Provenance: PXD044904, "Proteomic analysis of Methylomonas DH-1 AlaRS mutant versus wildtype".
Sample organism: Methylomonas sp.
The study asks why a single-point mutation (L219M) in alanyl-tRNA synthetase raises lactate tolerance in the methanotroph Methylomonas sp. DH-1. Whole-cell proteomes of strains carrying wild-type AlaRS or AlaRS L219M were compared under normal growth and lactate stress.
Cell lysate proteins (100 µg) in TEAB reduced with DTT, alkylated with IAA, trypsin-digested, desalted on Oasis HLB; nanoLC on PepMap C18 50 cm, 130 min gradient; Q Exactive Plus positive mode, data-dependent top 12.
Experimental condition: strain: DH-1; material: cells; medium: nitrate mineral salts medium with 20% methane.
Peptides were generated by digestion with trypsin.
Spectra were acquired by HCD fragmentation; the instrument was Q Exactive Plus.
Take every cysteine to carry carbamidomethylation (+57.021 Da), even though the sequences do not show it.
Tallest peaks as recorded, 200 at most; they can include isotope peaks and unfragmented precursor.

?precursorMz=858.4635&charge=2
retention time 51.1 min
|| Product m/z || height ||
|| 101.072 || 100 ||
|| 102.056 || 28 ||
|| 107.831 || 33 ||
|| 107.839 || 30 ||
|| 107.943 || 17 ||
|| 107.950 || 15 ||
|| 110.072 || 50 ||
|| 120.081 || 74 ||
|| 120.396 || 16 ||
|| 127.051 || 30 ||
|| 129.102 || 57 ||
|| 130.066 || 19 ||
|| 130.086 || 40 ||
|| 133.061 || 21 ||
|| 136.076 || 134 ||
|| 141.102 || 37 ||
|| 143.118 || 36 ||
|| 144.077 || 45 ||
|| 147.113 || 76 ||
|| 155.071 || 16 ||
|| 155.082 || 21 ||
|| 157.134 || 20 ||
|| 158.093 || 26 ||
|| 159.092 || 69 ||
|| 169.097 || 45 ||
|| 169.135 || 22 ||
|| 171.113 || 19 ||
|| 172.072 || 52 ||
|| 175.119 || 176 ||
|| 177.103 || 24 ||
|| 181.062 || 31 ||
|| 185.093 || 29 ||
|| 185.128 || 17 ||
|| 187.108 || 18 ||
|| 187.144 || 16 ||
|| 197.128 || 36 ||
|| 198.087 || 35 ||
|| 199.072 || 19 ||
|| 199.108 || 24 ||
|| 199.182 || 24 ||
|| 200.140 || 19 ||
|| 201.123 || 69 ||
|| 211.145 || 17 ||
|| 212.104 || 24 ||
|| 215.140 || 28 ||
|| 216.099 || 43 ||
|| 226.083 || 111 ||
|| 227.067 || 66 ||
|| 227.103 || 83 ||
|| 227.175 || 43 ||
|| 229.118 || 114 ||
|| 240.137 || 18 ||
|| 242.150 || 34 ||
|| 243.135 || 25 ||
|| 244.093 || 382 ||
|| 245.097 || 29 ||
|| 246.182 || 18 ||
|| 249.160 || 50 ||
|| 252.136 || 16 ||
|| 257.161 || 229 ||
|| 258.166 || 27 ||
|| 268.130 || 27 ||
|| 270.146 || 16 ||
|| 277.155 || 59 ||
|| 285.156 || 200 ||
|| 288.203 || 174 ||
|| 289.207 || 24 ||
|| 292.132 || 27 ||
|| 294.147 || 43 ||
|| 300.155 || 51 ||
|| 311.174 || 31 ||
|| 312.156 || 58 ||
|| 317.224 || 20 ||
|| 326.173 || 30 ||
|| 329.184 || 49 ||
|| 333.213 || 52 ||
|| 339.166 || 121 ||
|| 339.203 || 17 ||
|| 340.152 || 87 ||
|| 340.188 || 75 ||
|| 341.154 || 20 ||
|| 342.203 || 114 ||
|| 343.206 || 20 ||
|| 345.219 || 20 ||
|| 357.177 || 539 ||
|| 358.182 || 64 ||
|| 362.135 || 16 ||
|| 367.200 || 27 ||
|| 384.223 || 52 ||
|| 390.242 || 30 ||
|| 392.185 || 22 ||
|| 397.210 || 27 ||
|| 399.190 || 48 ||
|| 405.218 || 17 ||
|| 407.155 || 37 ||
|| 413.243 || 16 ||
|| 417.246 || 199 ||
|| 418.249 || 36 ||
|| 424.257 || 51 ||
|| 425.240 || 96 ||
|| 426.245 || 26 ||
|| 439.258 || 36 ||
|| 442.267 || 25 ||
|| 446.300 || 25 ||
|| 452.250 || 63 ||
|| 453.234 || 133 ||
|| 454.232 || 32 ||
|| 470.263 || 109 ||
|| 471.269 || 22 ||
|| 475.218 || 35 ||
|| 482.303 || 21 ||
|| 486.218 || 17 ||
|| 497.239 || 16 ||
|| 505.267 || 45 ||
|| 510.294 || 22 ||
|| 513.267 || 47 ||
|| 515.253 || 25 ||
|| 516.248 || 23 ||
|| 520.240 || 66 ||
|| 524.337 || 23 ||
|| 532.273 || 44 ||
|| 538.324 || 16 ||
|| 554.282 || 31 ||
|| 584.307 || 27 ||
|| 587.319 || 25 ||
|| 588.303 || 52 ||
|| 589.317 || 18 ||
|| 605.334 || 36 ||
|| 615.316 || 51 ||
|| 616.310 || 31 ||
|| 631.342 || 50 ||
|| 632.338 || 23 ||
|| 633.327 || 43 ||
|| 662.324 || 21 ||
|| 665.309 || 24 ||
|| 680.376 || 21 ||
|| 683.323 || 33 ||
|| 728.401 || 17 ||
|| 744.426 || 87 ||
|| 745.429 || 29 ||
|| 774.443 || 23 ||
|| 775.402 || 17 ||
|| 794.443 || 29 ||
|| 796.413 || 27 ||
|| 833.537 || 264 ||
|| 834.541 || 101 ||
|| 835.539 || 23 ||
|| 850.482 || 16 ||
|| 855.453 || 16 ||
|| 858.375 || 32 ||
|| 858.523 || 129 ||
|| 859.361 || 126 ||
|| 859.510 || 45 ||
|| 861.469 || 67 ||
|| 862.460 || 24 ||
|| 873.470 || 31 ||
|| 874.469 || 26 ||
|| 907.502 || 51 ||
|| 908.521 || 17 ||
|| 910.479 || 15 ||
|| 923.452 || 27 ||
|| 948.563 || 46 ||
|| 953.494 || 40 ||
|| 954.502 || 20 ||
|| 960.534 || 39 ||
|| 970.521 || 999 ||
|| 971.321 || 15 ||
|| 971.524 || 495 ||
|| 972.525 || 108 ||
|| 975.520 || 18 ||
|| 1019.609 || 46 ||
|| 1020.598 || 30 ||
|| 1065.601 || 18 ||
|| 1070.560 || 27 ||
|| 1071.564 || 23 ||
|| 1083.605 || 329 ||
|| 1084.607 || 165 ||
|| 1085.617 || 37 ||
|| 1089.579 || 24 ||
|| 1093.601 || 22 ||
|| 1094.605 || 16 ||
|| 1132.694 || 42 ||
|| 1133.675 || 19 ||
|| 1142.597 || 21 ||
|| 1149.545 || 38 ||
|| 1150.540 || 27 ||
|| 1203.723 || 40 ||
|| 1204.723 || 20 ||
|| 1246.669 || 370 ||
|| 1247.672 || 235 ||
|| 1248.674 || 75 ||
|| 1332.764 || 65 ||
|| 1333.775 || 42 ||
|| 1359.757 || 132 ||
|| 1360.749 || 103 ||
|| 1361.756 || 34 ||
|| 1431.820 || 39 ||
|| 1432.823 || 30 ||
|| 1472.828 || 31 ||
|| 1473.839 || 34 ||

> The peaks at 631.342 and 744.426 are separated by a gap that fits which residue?
gap=113.084; residue=leucine or isoleucine (L/I); residue mass=113.084

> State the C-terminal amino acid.
R, arginine.

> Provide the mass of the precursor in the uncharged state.
1714.912 Da, from (m/z − 1.00728) × 2.

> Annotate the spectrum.
175.119 y1 +R | 288.203 y2 +I | 417.246 y3 +E | 532.273 y4 +D | 631.342 y5 +V | 744.426 y6 +I | 873.470 y7 +E | 970.521 y8 +P | 1083.605 y9 +L | 1246.669 y10 +Y | 1359.757 y11 +L | 680.376 y11²⁺ | 1472.828 y12 +L | 794.443 y13²⁺ +D | 244.093 b2 +QD | 357.177 b3 +L | 470.263 b4 +L | 633.327 b5 +Y | 158.093 y1-NH3 | 855.453 y7-H2O | 953.494 y8-NH3 | 1065.601 y9-H2O | 226.083 b2-H2O | 227.067 b2-NH3 | 339.166 b3-H2O | 340.152 b3-NH3 | 452.250 b4-H2O | 453.234 b4-NH3 | 615.316 b5-H2O | 728.401 b6-H2O | 101.072 a1 | 216.099 a2 | 329.184 a3 | 442.267 a4 | 605.334 a5 | 199.108 internal-PE-CO | 199.182 internal-LL-CO | 201.123 internal-DL-CO | 211.145 internal-LP | 215.140 internal-EI-CO | 227.103 internal-PE | 227.175 internal-LL | 229.118 internal-DL | 243.135 internal-EI | 249.160 internal-LY-CO | 277.155 internal-LY | 340.188 internal-LPE | 342.203 internal-DLL | 390.242 internal-LLY | 439.258 internal-PEIV | 505.267 internal-DLLY | 554.282 internal-PEIVD | 683.323 internal-PEIVDE | 102.056 Imm-E | 136.076 Imm-Y | 245.097 b2 13C | 289.207 y2 13C | 341.154 b3-NH3 13C | 343.206 internal-DLL 13C | 358.182 b3 13C | 418.249 y3 13C | 471.269 b4 13C | 745.429 y6 13C | 874.469 y7 13C | 954.502 y8-NH3 13C | 971.524 y8 13C | 972.525 y8 13C2 | 1084.607 y9 13C | 1085.617 y9 13C2 | 1247.672 y10 13C | 1248.674 y10 13C2 | 1360.749 y11 13C | 1361.756 y11 13C2 | 1473.839 y12 13C

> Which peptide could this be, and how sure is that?
- QDLLYLPEIVDEIR, 99%
Further peaks fit a co-eluting peptide: LGELSFQLSPSVDLEVSDNVISVK, 3+, precursor 859.12. Ions: 147.113 y1 | 171.113 b2 | 246.182 y2 | 300.155 b3 | 333.213 y3 | 413.243 b4 | 446.300 y4 | 775.402 b7 | 861.469 y8 | 960.534 y9 | 975.520 b9 | 1089.579 y10